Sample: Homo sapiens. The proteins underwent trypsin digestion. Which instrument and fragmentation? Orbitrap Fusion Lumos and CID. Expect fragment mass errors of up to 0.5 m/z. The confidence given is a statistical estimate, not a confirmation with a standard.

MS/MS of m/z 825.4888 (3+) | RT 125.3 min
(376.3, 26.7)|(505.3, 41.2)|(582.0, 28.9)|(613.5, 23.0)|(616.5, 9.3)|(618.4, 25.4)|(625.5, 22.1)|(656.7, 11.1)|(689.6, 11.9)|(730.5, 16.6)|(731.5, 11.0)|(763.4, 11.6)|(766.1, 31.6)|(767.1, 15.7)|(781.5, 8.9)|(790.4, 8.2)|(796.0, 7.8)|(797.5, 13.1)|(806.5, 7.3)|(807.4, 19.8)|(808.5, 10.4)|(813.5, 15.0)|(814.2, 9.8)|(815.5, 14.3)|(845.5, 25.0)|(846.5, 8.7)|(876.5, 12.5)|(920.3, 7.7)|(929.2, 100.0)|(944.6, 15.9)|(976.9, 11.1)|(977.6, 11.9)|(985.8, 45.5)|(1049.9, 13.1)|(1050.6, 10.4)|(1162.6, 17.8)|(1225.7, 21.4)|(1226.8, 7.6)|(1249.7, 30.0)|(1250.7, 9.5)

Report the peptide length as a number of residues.
Its length is 19 residues.

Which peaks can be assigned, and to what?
{"376.3": "y1", "505.3": "y2", "618.4": "y3", "731.5": "y4", "845.5": "y5", "944.6": "y6", "1225.7": "y9", "613.5": "y9++", "763.4": "b5", "876.5": "b6", "977.6": "b7", "1162.6": "b9", "582.0": "b9++", "1249.7": "b10", "625.5": "b10++", "730.5": "b12++", "766.1": "b13++", "815.5": "b14++", "929.2": "b16++", "985.8": "b17++", "616.5": "b10-H2O++", "806.5": "b14-H2O++", "846.5": "y5 isotope", "1226.8": "y9 isotope", "1250.7": "b10 isotope"}

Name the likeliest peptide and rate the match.
[TMT6plex]-DFASILTNASPLAVNLLEK[TMT6plex]
ID confidence: 99%

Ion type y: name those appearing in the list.
y1, y2, y3, y4, y5, y6 and y9.

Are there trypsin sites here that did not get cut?
The peptide contains none.

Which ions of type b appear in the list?
b5, b6, b7, b9, b10, b12, b13, b14, b16 and b17.